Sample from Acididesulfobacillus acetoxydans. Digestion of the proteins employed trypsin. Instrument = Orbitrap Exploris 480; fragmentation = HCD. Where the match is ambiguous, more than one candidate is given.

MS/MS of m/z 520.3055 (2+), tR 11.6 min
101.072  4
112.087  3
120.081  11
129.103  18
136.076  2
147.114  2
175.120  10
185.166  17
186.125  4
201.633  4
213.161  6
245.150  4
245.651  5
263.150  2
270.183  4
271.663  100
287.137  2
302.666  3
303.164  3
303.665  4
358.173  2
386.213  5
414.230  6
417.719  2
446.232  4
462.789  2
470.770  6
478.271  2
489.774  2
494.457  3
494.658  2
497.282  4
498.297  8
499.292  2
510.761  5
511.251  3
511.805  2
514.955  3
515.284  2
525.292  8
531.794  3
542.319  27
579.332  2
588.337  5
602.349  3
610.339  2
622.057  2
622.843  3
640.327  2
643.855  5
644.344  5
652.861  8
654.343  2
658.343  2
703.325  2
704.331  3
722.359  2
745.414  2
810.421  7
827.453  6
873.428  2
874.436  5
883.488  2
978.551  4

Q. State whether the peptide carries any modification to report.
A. No, there is none to report.

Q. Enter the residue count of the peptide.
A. 10 residues in total.

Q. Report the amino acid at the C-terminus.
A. Residue: arginine (R).

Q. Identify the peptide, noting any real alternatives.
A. VIGLDPGRGR 99%

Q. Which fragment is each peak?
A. 112.087 = imm. R-17; 175.120 = y(1); 185.166 = a(2); 213.161 = b(2); 263.150 = y(5)-17(2+); 270.183 = b(3); 271.663 = y(5)(2+); 414.230 = y(8)(2+); 470.770 = y(9)(2+); 498.297 = b(5); 525.292 = y(5)-17; 542.319 = y(5); 810.421 = y(8)-17; 827.453 = y(8)

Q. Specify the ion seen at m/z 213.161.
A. The annotation at m/z 213.161 is b(2), which stands for the first 2 residues (VI), charge 1+.